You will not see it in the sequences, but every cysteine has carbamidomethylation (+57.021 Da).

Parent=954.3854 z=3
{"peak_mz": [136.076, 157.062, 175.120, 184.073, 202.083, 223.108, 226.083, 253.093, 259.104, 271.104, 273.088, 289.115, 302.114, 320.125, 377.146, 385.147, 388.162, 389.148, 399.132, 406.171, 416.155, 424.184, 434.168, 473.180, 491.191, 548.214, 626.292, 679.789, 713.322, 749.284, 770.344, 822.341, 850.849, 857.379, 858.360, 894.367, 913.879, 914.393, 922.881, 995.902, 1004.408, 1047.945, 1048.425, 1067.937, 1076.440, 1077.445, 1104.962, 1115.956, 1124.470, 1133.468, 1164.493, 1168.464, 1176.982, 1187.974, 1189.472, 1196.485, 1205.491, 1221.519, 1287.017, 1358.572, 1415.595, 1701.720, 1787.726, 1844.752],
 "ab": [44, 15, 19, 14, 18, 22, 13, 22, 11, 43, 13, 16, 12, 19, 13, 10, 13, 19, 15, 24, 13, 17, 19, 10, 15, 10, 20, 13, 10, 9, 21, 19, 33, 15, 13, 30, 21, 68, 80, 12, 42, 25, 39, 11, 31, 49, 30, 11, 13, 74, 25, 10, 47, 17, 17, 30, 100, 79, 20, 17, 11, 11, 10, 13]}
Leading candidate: GGSSYGSGGGSYGSGGGGGGHGSYGSGSSSGGYR
Estimated confidence: 99%
Molecular formula: C114H161N39O49
Monoisotopic mass: 2860.1305 Da
Error: +1.3 ppm
Share of listed intensity explained: 76%
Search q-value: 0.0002
Source protein: Keratin, type II cytoskeletal 1 (KRT1, P04264)
Residues: 555-588
Neutral mass: 2860.134 Da
Specificity: one end was not made by the enzyme
Order not shown by the fragments: G1-S3, S29-Y33
Ion assignments: {"imm. Y": 136.076, "y1": 175.120, "b3-H2O": 184.073, "b3": 202.083, "internal GSGG": 259.104, "b4-H2O": 271.104, "b4": 289.115, "b5-H2O": 434.168, "b6-H2O": 491.191, "y6": 626.292, "y14²⁺": 679.789, "y7": 713.322, "b10-H2O": 749.284, "y8": 770.344, "y19²⁺": 822.341, "y20²⁺": 850.849, "y9": 857.379, "y21²⁺": 894.367, "y22-H2O²⁺": 913.879, "y10": 914.393, "y22²⁺": 922.881, "y23-NH3²⁺": 995.902, "y23²⁺": 1004.408, "y24²⁺": 1047.945, "y25-NH3²⁺": 1067.937, "y25²⁺": 1076.440, "y11": 1077.445, "y26²⁺": 1104.962, "y27-H2O²⁺": 1124.470, "y27²⁺": 1133.468, "y12": 1164.493, "y28-NH3²⁺": 1168.464, "y28²⁺": 1176.982, "y29-H2O²⁺": 1196.485, "y29²⁺": 1205.491, "y13": 1221.519, "y30²⁺": 1287.017, "y14": 1358.572, "y15": 1415.595, "y21": 1787.726, "y22": 1844.752}

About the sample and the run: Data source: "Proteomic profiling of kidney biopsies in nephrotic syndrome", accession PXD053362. The specimen is from Homo sapiens. Kidney biopsies from children and adults with idiopathic nephrotic syndrome, classified as minimal change disease or focal segmental glomerulosclerosis across three age groups, were laser-microdissected into glomeruli and tubulointerstitium and analysed by label-free proteomics. The aim was to find proteomic patterns related to histological pattern and age. Sample details: material: laser-microdissected kidney biopsy tissue (FFPE); clinical group: idiopathic nephrotic syndrome. Protein cleavage by trypsin. MS2 spectra: HCD, acquired on Orbitrap Exploris 480.